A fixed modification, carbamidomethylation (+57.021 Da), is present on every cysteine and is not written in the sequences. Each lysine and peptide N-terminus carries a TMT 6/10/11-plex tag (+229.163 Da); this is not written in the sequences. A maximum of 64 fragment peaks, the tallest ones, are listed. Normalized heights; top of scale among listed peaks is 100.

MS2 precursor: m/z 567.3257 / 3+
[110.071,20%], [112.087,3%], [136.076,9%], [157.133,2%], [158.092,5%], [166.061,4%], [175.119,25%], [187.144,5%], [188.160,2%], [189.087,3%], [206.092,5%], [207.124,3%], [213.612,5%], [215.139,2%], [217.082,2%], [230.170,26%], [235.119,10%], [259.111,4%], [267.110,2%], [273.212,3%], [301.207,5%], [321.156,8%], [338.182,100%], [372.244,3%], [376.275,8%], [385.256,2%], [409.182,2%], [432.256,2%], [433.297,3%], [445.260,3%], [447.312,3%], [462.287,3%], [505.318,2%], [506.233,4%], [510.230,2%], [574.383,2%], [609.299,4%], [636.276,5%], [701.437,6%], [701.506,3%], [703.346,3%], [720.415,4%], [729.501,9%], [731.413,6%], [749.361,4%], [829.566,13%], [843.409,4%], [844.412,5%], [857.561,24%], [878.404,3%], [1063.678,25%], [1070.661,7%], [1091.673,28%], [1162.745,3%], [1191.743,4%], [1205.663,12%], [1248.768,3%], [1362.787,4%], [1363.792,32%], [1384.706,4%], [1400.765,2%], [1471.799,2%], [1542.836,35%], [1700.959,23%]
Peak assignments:
* 110.071 = Imm-H
* 112.087 = Imm-R-NH3
* 136.076 = Imm-Y
* 158.092 = y1-NH3
* 175.119 = y1
* 207.124 = internal PH-CO
* 230.170 = cleaved tag
* 235.119 = internal PH
* 273.212 = a1
* 301.207 = b1
* 321.156 = y2-NH3
* 338.182 = y2
* 372.244 = b2
* 409.182 = internal HVGD
* 506.233 = internal PHVGD
* 510.230 = y4
* 609.299 = y5
* 701.506 = a3
* 729.501 = b3
* 829.566 = a4
* 843.409 = y7
* 857.561 = b4
* 1063.678 = a6
* 1091.673 = b6
* 1362.787 = b9
Putative peptide: AAKQPHVGDYR
Reliability: near certain
Runners-up: nothing close
Theoretical neutral mass: 1698.9571 Da
Precursor mass error: -1.1 ppm
Source protein: Proteasome activator complex subunit 1 (PSME1, Q06323)
Protein positions: 188-198
Protein's organism: Homo sapiens

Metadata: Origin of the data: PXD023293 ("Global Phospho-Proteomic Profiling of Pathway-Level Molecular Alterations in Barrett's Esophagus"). Sample: Homo sapiens. Cleaved with trypsin. The data come from Q Exactive HF-X. Fragments with a clear isotope pattern were recalculated as singly charged ions.